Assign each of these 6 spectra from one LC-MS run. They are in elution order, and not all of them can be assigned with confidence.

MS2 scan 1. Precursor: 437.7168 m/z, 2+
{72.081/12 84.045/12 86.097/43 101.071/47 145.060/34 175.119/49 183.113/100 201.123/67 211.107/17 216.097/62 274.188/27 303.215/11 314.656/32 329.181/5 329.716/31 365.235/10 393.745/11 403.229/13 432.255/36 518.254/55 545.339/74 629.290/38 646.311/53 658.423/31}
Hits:
  EVQDEVR	highly likely
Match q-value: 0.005 | Measured neutral mass: 873.419 Da
Matched peaks: 72.081: Imm-V; 84.045: Imm-E-H2O; 101.071: Imm-Q; 175.119: y1; 201.123: a2; 211.107: b2-H2O; 274.188: y2; 314.656: y5-H2O²⁺; 329.181: a3; 403.229: y3; 518.254: y4; 629.290: y5-NH3; 646.311: y5
Likely co-fragmented peptide: SGALIEKR, 2+, precursor 437.26. Ions: 145.060: b2; 216.097: b3; 303.215: y2; 432.255: y3; 545.339: y4; 658.423: y5

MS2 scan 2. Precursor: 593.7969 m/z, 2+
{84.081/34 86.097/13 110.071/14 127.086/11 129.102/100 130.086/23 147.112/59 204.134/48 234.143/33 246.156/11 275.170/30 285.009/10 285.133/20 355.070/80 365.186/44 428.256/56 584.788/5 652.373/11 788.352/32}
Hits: no confident match
Measured neutral mass: 1185.579 Da

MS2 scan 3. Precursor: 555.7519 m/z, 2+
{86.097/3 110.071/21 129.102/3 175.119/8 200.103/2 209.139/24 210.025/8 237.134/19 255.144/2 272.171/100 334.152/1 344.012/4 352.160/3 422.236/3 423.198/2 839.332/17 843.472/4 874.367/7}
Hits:
  HVDAWDDPR	highly likely
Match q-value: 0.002 | Measured neutral mass: 1109.489 Da
Matched peaks: 110.071: Imm-H; 175.119: y1; 209.139: a2; 237.134: b2; 255.144: y2-NH3; 272.171: y2; 334.152: b3-H2O; 352.160: b3; 423.198: b4; 839.332: b7; 874.367: y7

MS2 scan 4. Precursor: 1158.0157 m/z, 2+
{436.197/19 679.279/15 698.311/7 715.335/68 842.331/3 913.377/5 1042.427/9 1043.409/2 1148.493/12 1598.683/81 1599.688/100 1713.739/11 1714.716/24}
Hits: none found
Measured neutral mass: 2314.017 Da

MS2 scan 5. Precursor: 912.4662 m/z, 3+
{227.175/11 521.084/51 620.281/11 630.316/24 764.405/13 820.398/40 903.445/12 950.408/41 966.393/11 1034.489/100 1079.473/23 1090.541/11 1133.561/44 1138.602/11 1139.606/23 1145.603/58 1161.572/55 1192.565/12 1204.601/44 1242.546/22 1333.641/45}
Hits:
  ITQEVREYAAKIEAVDVTVEQGMR	highly likely
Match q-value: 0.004 | Measured neutral mass: 2734.377 Da
Matched peaks: 620.281: y5; 820.398: y7; 1034.489: y9; 1090.541: b9; 1133.561: y10; 1204.601: y11; 1333.641: y12

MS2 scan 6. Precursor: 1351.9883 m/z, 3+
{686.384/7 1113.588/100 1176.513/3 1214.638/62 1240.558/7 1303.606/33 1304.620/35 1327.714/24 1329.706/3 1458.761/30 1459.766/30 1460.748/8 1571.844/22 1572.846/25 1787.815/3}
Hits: not identified
Measured neutral mass: 4052.943 Da

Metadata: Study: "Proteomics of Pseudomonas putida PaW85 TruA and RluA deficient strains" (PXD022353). The biological source of the sample is Pseudomonas putida KT2440. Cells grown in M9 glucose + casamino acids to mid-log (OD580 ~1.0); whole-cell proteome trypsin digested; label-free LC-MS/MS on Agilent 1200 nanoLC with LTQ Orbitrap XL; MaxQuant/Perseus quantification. Enzymatic digestion was performed using trypsin. The spectra were recorded on LTQ Orbitrap XL.